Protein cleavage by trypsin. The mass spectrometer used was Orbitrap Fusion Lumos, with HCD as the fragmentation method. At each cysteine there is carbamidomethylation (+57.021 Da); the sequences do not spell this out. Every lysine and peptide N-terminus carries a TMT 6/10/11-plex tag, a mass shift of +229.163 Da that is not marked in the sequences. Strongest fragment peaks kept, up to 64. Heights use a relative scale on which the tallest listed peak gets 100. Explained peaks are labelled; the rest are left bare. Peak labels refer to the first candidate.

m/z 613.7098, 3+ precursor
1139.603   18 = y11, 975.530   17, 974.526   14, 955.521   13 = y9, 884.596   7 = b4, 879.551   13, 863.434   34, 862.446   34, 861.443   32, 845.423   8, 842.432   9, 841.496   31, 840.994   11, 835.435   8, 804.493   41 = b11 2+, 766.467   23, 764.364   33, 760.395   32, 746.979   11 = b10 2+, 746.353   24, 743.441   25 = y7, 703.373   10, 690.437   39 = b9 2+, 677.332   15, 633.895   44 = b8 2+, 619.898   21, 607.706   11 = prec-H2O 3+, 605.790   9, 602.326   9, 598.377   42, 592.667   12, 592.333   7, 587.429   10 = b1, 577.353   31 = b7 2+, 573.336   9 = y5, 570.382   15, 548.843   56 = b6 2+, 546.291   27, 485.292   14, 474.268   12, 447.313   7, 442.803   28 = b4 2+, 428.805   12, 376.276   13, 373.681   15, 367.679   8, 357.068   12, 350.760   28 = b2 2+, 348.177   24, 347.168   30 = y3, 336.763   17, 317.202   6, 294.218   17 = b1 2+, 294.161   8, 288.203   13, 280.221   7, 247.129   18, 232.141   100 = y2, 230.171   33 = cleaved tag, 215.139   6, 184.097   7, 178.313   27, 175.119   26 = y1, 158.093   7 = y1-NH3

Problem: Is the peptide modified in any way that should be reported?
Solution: Yes, it has deamidation on N11.

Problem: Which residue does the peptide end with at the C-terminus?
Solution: That is arginine (R).

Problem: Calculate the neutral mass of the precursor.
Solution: The neutral mass is 1838.108 Da, from (m/z − 1.00728) × 3.

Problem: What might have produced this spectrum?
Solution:
* KLPSPDGILIN(deam)GR, probability 99%

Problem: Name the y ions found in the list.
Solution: y1, y2, y3, y5, y7, y9 and y11.

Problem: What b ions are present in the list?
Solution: b1, b2, b4, b6, b7, b8, b9, b10 and b11.